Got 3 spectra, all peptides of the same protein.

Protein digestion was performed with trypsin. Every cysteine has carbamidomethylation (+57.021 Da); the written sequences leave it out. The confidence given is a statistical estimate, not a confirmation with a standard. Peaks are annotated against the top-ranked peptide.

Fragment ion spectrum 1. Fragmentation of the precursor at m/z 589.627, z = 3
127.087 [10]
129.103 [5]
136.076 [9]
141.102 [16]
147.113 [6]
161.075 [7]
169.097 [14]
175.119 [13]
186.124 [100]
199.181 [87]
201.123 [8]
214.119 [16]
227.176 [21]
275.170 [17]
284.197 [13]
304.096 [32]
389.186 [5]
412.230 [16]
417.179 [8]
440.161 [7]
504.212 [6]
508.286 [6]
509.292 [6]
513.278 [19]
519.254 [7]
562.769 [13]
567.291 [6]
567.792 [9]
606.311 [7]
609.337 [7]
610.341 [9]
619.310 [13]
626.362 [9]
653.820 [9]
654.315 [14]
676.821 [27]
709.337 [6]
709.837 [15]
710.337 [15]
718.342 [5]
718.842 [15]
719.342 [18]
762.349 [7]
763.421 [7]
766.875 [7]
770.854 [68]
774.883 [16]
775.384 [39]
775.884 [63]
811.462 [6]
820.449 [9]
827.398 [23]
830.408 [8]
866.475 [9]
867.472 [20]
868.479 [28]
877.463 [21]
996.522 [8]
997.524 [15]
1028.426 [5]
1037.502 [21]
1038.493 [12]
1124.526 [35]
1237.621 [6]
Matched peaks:
ion	m/z
y_1-H2O	129.103
y_1	147.113
a_2	199.181
y_2-NH3	201.123
b_2	227.176
y_3	275.170
b_3	284.197
internal GMD	304.096
y_4	412.230
internal LGMD	417.179
y_5	513.278
y_10^2+	519.254
y_11^2+	562.769
y_6-NH3	609.337
y_12^2+	619.310
y_6	626.362
y_13^2+	676.821
y_15-NH3^2+	762.349
y_7	763.421
y_15^2+	770.854
y_8	820.449
y_16^2+	827.398
y_9	877.463
y_10	1037.502
y_11	1124.526
y_12	1237.621
First choice: ILGMDLSCGGHLTHGAK - 0.99

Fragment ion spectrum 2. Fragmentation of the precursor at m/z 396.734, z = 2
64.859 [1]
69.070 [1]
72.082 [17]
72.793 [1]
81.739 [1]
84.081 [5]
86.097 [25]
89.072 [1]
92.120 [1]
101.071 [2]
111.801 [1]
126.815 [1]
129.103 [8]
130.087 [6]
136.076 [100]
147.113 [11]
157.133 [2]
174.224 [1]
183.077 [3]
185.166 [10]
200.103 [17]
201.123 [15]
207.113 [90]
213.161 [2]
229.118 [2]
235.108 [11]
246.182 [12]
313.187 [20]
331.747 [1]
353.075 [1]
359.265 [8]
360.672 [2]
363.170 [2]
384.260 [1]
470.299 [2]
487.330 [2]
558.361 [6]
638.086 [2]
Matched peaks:
ion	m/z
imm. V	72.082
imm. K-NH3	84.081
imm. L/I	86.097
imm. Q	101.071
y_1-H2O	129.103
y_1-NH3	130.087
imm. Y	136.076
y_1	147.113
internal LV-CO	185.166
internal AQ	200.103
a_2	207.113
internal LV	213.161
b_2	235.108
y_2	246.182
internal AQL	313.187
y_3	359.265
y_4-NH3	470.299
y_5	558.361
First choice: AYAQLVK - 0.99

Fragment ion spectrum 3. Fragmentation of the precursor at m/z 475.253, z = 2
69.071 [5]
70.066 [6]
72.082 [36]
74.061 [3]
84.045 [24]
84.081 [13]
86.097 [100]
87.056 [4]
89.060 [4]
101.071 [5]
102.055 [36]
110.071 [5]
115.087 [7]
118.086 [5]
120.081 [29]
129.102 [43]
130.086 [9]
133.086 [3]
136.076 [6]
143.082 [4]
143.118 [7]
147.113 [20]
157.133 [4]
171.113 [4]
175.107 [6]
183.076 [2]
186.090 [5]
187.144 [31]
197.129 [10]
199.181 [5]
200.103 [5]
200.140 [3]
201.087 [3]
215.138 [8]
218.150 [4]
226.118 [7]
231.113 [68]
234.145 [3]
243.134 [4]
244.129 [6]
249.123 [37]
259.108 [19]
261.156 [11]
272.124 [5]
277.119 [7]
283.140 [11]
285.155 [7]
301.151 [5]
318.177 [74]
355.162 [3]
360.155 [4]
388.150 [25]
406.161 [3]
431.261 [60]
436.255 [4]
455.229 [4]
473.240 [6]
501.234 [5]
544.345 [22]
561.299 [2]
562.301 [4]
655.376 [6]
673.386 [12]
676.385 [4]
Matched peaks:
ion	m/z
imm. E-H2O	84.045
imm. K-NH3	84.081
imm. L/I	86.097
imm. N	87.056
a_1	102.055
imm. F	120.081
y_1-H2O	129.102
y_1-NH3	130.086
internal IG-CO	143.118
y_1	147.113
internal IG	171.113
internal EI-CO	215.138
internal EI	243.134
y_2-NH3	244.129
a_2	249.123
b_2-H2O	259.108
y_2	261.156
b_2	277.119
internal IGN	285.155
y_3-NH3	301.151
y_3	318.177
b_3-H2O	388.150
b_3	406.161
y_4	431.261
b_4-H2O	501.234
y_5	544.345
y_6-H2O	655.376
y_6	673.386
First choice: EFEIIGNK - 0.99

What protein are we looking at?
Serine hydroxymethyltransferase (glyA, P56089, Helicobacter pylori).

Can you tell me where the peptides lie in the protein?
ILGMDLSCGGHLTHGAK (113-129), AYAQLVK (281-287), EFEIIGNK (373-380).

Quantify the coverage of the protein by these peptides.
Coverage 8% (32/416 residues).